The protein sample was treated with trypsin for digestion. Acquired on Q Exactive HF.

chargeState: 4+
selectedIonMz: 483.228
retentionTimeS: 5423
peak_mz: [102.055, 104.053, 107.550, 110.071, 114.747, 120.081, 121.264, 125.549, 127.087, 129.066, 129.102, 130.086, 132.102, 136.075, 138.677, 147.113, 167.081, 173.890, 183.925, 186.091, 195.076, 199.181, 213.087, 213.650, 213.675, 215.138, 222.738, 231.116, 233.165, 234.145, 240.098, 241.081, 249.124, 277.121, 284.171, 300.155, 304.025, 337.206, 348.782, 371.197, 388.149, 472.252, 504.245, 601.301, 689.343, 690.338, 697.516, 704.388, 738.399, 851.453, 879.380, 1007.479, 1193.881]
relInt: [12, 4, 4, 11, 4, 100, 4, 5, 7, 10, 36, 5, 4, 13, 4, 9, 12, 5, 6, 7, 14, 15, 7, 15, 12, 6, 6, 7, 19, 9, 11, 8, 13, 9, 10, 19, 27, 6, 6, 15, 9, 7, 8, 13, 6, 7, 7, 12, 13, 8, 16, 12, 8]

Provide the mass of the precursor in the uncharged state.
1928.883 Da, obtained as 4 × (m/z − 1.00728).

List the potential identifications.
EEFEQFIKDYETHSK (prob. 99%)

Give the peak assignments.
imm F at 120.081, y1-18 at 129.102, y7 at 879.380, int. EF-28 at 249.124, y5 at 601.301, imm Y at 136.075, y8 at 1007.479, a1 at 102.055, imm H at 110.071, int. EF at 277.121, y2 at 234.145, y1 at 147.113, b3-18 at 388.149, b2-18 at 241.081, y8^2 at 504.245, y4 at 472.252, y11-18^2 at 689.343, y1-17 at 130.086

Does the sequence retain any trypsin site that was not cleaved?
1, on the C-terminal side of K8.